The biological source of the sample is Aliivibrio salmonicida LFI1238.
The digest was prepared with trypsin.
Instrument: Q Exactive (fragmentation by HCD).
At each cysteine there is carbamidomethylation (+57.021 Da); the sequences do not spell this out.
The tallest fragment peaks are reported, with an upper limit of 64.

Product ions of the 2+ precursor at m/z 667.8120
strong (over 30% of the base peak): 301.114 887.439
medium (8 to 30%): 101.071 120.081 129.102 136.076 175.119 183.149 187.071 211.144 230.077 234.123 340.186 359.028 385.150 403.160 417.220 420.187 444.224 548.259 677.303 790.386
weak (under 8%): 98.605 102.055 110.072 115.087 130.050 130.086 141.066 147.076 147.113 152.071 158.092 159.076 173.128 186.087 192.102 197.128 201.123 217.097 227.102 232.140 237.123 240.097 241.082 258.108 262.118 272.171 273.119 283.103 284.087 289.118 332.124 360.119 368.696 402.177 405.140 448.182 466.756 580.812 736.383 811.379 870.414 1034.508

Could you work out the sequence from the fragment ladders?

For the precursor at m/z 667.8120 in charge state 2+, the neutral mass is 1333.609 Da.

y series read C-terminus first; origin at water plus a proton (19.018):
y1 175.119: +156.101 = R
y2 232.140: +57.021 = G
y4 417.220: +185.080 = a gap that could be A + N, or G + Q
y5 548.259: +131.039 = M
y6 677.303: +129.044 = E
y7 790.386: +113.083 = L/I
y8 887.439: +97.053 = P
y9 1034.508: +147.069 = F
Intact peptide (MH+) less the final y ion: 300.11 = a gap that could be H + Y, or N + W

Starting from a proton (1.007), the b series reads from the N-terminus:
b(n) 187.071: +186.064 = a gap that could be W, or A + D, or E + G
b(n) 301.114: +114.043 = N
b(n) 448.182: +147.068 = F

So far the sequence reads (186.064 Da)NFPLEM(185.080 Da)GR, with masses in place of the unread parts. Leu and Ile weigh the same, so both are written L.

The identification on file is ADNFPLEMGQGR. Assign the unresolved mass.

AD accounts for the 186.064 gap (calc. 186.064).
GQ accounts for the 185.080 gap (calc. 185.080).
The whole peptide comes to 1333.608 Da, against 1333.609 measured.

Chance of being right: 99%
Peaks accounted for: 101.071 -> imm. Q, 102.055 -> imm. E, 120.081 -> imm. F, 158.092 -> y1-NH3, 159.076 -> a2, 175.119 -> y1, 183.149 -> internal PL-CO, 186.087 -> internal GQ, 187.071 -> b2, 211.144 -> internal PL, 230.077 -> internal DN, 232.140 -> y2, 234.123 -> internal NF-CO, 262.118 -> internal NF, 273.119 -> a3, 283.103 -> b3-H2O, 284.087 -> b3-NH3, 301.114 -> b3, 340.186 -> internal PLE, 417.220 -> y4, 420.187 -> a4, 444.224 -> y8^2, 448.182 -> b4, 548.259 -> y5, 677.303 -> y6, 790.386 -> y7, 870.414 -> y8-NH3, 887.439 -> y8, 1034.508 -> y9